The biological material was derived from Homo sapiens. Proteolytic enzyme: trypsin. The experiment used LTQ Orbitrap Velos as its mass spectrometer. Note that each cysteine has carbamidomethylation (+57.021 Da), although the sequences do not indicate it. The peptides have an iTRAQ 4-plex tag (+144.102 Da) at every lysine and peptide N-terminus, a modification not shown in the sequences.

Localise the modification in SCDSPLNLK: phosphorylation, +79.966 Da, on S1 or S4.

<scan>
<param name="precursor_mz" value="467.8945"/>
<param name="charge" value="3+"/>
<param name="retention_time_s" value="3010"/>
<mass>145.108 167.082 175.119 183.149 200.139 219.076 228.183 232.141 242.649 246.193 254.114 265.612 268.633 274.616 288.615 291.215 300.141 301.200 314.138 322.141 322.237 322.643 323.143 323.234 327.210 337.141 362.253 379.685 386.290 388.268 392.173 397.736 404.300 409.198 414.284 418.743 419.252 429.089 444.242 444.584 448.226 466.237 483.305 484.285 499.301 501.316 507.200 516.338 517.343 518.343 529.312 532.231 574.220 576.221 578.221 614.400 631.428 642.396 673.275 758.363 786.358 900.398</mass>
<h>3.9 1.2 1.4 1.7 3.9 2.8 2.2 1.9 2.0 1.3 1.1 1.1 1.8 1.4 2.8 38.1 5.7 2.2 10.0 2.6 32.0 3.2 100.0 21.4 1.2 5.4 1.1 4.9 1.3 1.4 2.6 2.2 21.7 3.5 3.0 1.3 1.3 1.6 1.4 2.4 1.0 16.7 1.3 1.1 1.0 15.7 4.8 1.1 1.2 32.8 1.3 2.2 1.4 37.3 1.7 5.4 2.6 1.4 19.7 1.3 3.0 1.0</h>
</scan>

The modification resides on S4; written in full, SCDS[+79.9663]PLNLK. The fragment evidence, b1+ at 232.141, b2+ at 392.173 and b3+ at 507.200, agrees with S4 but not with S1.

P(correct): 99%
Fragment assignments: 145.108 tag ion, 232.141 b1+, 291.215 y1+, 386.290 y2-H2O+, 392.173 b2+, 404.300 y2+, 501.316 y3-NH3+, 507.200 b3+, 518.343 y3+, 576.221 b4-H3PO4+, 614.400 y4-NH3+, 631.428 y4+, 673.275 b5-H3PO4+, 786.358 b6-H3PO4+, 900.398 b7-H3PO4+